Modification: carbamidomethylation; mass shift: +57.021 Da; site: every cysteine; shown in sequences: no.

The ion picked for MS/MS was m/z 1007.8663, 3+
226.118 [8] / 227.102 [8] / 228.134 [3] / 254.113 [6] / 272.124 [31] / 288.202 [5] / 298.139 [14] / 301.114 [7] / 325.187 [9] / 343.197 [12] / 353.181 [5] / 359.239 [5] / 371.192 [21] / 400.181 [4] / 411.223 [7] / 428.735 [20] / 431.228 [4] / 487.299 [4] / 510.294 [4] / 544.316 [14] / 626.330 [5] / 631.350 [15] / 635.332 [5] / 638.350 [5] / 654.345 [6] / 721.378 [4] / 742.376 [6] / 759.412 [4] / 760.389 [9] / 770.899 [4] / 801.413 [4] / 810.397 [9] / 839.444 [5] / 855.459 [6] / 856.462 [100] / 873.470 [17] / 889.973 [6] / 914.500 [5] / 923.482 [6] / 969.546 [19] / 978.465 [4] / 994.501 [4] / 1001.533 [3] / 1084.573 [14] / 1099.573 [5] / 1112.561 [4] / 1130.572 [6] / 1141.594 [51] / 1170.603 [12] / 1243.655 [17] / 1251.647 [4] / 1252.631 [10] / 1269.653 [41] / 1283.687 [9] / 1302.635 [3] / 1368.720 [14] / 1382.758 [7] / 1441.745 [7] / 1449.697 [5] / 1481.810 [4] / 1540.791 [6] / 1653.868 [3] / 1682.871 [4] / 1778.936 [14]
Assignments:
PQ internal	226.118
PE internal	227.102
VQ internal	228.134
b3-H2O	254.113
b3	272.124
y2	288.202
PEA internal	298.139
QGD internal	301.114
a4	343.197
b4-H2O	353.181
y3	359.239
b4	371.192
VQGD internal	400.181
LPEA internal	411.223
y9²⁺	428.735
PSVF internal	431.228
y5	487.299
PEALV internal	510.294
y6	544.316
y13-H2O²⁺	626.330
y7	631.350
y13²⁺	635.332
PEALVQ internal	638.350
b7	654.345
y8-NH3	742.376
y8	759.412
b8	801.413
y9-NH3	839.444
y9	856.462
y18²⁺	889.973
b9	914.500
y10	969.546
b10	1001.533
y11	1084.573
b11-H2O	1112.561
b11	1130.572
y12	1141.594
b12	1243.655
y13-H2O	1251.647
y13-NH3	1252.631
y13	1269.653
y14	1368.720
y15	1481.810
b15	1540.791
b16	1653.868
y18	1778.936
Candidate: EAAVPSVFLSELPEALVQGDLPQSGGAALR
Confidence: 0.99
PTMs: none
Formula: C134H217N35O44
Calculated monoisotopic mass: 3020.5819 Da
Error: -1.6 ppm
Share of listed intensity explained: 82%
Bond coverage: 21 of 29

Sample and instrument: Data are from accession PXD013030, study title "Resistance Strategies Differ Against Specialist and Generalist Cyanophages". Conditions of this sample: organism: Synechococcus; treatment: cyanophage infection. Enzymatic digestion was performed using trypsin. Spectra were recorded on Q Exactive using HCD fragmentation.